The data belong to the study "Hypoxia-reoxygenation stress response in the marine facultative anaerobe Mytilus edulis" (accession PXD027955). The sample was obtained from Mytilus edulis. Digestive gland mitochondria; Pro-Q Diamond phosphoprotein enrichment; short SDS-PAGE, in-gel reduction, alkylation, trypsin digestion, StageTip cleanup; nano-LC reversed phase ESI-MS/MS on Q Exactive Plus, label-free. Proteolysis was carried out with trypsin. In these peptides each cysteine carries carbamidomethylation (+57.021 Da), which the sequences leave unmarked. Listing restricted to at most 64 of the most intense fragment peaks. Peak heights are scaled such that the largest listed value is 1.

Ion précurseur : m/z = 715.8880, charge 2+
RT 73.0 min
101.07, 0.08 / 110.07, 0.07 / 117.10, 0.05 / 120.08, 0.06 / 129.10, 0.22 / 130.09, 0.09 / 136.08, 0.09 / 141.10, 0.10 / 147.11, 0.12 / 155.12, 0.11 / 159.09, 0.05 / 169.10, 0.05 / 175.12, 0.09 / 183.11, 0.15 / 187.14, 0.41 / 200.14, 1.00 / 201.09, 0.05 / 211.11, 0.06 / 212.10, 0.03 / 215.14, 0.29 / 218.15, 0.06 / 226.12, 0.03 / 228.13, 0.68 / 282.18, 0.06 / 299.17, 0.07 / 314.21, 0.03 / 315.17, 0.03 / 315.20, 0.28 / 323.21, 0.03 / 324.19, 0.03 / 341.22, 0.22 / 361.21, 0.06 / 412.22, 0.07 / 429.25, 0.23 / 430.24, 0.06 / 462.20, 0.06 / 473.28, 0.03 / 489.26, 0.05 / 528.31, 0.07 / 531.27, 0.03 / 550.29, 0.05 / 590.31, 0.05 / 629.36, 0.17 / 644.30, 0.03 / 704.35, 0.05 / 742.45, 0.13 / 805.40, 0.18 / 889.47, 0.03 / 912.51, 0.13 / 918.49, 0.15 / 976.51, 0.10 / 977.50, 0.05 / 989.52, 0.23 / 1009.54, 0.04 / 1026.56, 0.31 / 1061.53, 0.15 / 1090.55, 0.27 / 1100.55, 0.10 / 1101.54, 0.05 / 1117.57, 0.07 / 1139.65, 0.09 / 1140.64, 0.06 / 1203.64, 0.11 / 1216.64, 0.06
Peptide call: NLINSM[Oxidation]LTVNPAK, 99%
Modified residues: oxidation on M6
Precursor error: +1.1 ppm
Explained intensity: 68%
Bonds covered: 11 of 12
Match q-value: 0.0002
Precursor neutral mass: 1429.761 Da
Residues the ladder does not order: N1-L2
Peaks accounted for: 129.10 y1-H2O | 130.09 y1-NH3 | 141.10 internal PA-CO | 147.11 y1 | 169.10 internal PA | 187.14 internal LT-CO | 200.14 a2 | 211.11 b2-NH3 | 212.10 internal NP | 215.14 internal LT | 218.15 y2 | 228.13 b2 | 314.21 internal LTV | 315.17 internal INS | 315.20 y3 | 323.21 b3-H2O | 324.19 b3-NH3 | 341.22 b3 | 412.22 y4-NH3 | 429.25 y4 | 462.20 internal INSM[Oxidation] | 528.31 y5 | 629.36 y6 | 742.45 y7 | 889.47 y8 | 912.51 y9-CH4SO | 976.51 y9 | 1026.56 y10-CH4SO | 1090.55 y10 | 1203.64 y11